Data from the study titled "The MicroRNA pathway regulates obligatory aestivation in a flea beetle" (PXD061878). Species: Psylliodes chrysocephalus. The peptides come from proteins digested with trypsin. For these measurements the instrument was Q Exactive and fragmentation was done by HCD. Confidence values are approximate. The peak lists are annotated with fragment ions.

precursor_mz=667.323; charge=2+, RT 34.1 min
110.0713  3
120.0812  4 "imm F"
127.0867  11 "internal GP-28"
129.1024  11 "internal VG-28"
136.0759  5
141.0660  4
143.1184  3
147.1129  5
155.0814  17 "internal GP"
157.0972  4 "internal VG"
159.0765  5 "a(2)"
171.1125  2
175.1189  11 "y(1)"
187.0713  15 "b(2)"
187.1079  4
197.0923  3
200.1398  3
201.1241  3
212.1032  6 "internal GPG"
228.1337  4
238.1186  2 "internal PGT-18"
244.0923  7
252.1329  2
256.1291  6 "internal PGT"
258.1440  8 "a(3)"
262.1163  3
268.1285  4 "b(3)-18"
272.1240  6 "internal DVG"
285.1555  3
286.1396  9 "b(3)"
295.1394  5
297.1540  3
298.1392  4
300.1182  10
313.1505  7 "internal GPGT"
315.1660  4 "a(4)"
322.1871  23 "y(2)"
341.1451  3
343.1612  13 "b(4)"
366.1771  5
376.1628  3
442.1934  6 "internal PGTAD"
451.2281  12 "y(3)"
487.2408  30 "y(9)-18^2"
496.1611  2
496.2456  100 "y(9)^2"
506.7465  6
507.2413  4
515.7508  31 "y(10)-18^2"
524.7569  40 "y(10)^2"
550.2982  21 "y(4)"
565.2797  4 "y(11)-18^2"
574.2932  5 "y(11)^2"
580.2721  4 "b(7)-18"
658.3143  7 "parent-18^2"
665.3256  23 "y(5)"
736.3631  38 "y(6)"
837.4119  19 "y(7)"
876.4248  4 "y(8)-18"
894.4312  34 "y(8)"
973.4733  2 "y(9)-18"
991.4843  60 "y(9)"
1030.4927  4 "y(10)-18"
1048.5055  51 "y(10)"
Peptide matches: {"ADVGPGTADVEFR": 0.99}
PTMs: none
Elemental formula: C57H88N16O21
Calculated monoisotopic mass: 1332.6310 Da
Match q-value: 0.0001